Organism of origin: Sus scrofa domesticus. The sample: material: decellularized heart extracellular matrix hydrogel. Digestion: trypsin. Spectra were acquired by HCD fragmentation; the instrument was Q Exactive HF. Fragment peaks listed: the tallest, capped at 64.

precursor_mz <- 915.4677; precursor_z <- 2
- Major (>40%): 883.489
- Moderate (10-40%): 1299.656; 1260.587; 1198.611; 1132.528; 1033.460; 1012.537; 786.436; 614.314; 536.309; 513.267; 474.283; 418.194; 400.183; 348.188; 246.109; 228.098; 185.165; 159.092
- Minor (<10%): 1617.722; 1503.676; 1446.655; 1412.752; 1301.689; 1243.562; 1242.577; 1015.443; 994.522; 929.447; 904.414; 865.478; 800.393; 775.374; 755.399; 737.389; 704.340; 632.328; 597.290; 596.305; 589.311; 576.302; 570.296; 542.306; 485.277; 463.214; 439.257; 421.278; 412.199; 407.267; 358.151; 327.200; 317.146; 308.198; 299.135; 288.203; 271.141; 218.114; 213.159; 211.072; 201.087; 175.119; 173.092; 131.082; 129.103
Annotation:
m/z 348.188: y4
m/z 463.214: y5
m/z 576.302: y6
m/z 786.436: y8
m/z 883.489: y9
m/z 1012.537: y10
m/z 1198.611: y11
m/z 1299.656: y12
m/z 1412.752: y13
m/z 246.109: b2
m/z 317.146: b3
m/z 418.194: b4
m/z 632.328: b6
m/z 129.103: y1-18
m/z 865.478: y9-18
m/z 994.522: y10-18
m/z 228.098: b2-18
m/z 299.135: b3-18
m/z 400.183: b4-18
m/z 513.267: b5-18
m/z 614.314: b6-18
m/z 800.393: b7-18
m/z 131.082: a1
m/z 218.114: a2
m/z 173.092: internal-AT
m/z 308.198: internal-PPL
m/z 421.278: internal-PPLL
m/z 439.257: internal-PLLD
m/z 536.309: internal-PPLLD
m/z 159.092: immonium W
Top candidate: [+57.0215]-TSATLTWEPPLLDGGSK, 0.75; else something unlisted, 0.25
Observed mass: 1828.921 Da